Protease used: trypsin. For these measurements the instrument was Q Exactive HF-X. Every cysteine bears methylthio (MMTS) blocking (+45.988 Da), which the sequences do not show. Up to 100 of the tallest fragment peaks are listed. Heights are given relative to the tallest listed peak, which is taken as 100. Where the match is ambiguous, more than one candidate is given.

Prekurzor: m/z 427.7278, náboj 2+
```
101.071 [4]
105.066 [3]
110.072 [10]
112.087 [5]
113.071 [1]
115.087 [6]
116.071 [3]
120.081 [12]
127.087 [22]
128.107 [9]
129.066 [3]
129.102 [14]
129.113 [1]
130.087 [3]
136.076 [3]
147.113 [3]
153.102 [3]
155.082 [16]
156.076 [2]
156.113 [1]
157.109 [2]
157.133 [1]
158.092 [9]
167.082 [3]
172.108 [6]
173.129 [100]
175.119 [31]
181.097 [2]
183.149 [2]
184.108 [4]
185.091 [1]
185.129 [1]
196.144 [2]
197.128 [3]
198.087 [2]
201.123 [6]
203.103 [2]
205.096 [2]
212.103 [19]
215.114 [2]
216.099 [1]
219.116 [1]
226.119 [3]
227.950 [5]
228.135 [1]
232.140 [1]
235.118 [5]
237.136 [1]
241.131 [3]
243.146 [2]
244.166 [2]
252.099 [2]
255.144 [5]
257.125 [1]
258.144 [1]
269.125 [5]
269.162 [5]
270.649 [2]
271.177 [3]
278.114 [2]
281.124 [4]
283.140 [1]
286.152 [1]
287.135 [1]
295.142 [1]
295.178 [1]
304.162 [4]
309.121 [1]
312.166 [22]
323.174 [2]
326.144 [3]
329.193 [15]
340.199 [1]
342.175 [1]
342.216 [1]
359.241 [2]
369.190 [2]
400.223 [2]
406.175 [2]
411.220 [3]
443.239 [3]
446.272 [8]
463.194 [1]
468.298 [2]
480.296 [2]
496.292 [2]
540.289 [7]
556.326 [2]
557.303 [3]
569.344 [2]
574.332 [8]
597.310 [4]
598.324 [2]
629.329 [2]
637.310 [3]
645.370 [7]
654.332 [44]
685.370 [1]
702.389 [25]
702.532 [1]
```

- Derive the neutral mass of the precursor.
  853.441 Da; that is (m/z − 1.00728) times 2.

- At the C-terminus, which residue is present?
  R (arginine).

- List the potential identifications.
  - SIGGPNPGR (99%)

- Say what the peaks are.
  a2 173.129; y7 654.332; y1 175.119; int(GP-CO) 127.087; y3-NH3 312.166; int(PN) 212.103; int(GP) 155.082; y3 329.193; y1-NH3 158.092; y5 540.289; b2 201.123; immonium R-NH3 112.087; int(GPN) 269.125; y6 597.310; int(PN-CO) 184.108; int(GGPN) 326.144; y4 443.239; y7-NH3 637.310; y2-NH3 215.114; y1-H2O 157.109; y5 2+ 270.649; immonium R 129.113; b3 258.144; y2 232.140; int(IGG) 228.135

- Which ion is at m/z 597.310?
  Peak at m/z 597.310, assigned y6: the last 6 residues (GPNPGR), charge 1+.

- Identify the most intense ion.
  Identity of m/z 173.129: a2 - the first 2 residues (SI), charge 1+, minus CO.

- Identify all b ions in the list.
  b2 and b3.

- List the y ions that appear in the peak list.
  y1, y2, y3, y4, y5, y6 and y7.